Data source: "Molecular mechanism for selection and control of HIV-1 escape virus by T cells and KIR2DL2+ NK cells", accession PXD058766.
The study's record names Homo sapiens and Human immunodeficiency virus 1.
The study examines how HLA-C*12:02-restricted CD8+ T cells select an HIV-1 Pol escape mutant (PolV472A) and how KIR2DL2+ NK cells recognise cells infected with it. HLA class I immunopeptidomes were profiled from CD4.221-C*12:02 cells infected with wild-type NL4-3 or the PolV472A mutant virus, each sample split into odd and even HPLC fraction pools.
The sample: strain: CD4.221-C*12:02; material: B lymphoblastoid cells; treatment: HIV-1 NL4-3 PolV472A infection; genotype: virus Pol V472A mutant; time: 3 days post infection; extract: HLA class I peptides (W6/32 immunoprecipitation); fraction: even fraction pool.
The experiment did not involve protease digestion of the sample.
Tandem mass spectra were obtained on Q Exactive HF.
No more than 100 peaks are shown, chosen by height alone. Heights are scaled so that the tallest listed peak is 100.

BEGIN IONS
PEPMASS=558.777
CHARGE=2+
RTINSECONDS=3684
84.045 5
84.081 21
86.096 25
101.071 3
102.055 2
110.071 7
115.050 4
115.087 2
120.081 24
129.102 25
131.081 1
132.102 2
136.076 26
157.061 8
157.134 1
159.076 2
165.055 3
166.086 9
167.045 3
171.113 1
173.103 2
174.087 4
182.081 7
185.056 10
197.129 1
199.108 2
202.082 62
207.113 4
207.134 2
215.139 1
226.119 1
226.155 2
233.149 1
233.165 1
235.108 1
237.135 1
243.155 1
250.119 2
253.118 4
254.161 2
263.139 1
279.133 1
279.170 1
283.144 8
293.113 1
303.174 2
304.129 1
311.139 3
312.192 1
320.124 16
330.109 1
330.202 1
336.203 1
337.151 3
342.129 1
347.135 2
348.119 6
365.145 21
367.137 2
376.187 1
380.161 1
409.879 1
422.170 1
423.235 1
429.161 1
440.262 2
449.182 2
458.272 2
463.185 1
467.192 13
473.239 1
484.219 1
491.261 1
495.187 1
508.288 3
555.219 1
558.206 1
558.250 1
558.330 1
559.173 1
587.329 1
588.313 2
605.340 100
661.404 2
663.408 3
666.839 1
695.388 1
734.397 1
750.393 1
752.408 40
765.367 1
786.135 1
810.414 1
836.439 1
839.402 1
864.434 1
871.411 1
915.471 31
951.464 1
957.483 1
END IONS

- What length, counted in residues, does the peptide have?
  Peptide length = 9 residues.

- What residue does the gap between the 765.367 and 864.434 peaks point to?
  The residue matching the gap of 99.067 is valine (V), residue mass 99.068.

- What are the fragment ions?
  166.086: y1 +F; 253.118: y2 +S; 508.288: y4 +RV; 605.340: y5 +P; 303.174: y5++; 752.408: y6 +F; 915.471: y7 +Y; 202.082: b2 +SN; 365.145: b3 +Y; 765.367: b6 +FPR; 864.434: b7 +V; 951.464: b8 +S; 235.108: y2-H2O; 491.261: y4-NH3; 587.329: y5-H2O; 588.313: y5-NH3; 734.397: y6-H2O; 185.056: b2-NH3; 347.135: b3-H2O; 348.119: b3-NH3; 495.187: b4-NH3; 174.087: a2; 337.151: a3; 836.439: a7; 254.161: int PR; 283.144: int YF-CO; 311.139: int YF; 440.262: int PRVS; 120.081: Imm-F; 136.076: Imm-Y

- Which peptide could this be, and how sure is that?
  SNYFPRVSF, probability 99%

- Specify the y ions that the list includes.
  y1, y2, y4, y5, y6 and y7.

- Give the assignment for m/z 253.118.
  m/z 253.118 is labelled y2, which refers to the last 2 residues (SF), charge 1+.

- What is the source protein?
  DNA-dependent metalloprotease SPRTN (SPRTN, Q9H040, Homo sapiens), residues 329 to 337.